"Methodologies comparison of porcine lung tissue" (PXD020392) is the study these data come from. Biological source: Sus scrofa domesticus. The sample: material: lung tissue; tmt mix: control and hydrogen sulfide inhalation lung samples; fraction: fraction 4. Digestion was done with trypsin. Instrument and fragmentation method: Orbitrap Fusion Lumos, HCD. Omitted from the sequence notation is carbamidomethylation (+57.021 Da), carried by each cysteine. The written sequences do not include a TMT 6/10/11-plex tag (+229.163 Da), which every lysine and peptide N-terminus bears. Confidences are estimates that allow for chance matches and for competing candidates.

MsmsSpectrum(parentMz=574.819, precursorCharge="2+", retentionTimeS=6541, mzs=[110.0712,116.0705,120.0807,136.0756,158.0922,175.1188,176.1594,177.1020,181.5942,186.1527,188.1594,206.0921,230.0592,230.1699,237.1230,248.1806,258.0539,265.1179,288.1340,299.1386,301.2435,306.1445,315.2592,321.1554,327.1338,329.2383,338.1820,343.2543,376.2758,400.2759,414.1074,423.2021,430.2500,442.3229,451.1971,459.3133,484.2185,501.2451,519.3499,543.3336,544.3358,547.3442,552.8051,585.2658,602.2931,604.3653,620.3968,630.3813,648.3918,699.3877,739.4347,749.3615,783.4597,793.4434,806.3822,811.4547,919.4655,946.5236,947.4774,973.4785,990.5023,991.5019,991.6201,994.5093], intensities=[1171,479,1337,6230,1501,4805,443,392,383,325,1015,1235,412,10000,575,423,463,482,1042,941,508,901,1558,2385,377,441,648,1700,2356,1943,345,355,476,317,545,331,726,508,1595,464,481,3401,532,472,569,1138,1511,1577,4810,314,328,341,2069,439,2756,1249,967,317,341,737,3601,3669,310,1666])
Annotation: 120.0807 imm F, 136.0756 imm Y, 158.0922 y1-NH3, 175.1188 y1, 230.1699 intact tag, 237.1230 TY-CO internal, 265.1179 TY internal, 288.1340 GFT-H2O internal, 299.1386 YY-CO internal, 306.1445 GFT internal, 315.2592 a1, 321.1554 y2-NH3, 327.1338 YY internal, 338.1820 y2, 343.2543 b1, 400.2759 b2, 484.2185 y3-NH3, 501.2451 y3, 519.3499 a3, 547.3442 b3, 585.2658 y4-NH3, 602.2931 y4, 620.3968 a4, 630.3813 b4-H2O, 648.3918 b4, 749.3615 y5, 783.4597 a5, 793.4434 b5-H2O, 806.3822 y6, 811.4547 b5
What it could be:
#1 IGFTYYR	near certain
Modified residues: only the fixed ones
Monoisotopic mass: 1147.6229 Da
Backbone bonds with an ion: 6 of 6
Observed mass: 1147.623 Da
Order not shown by the fragments: none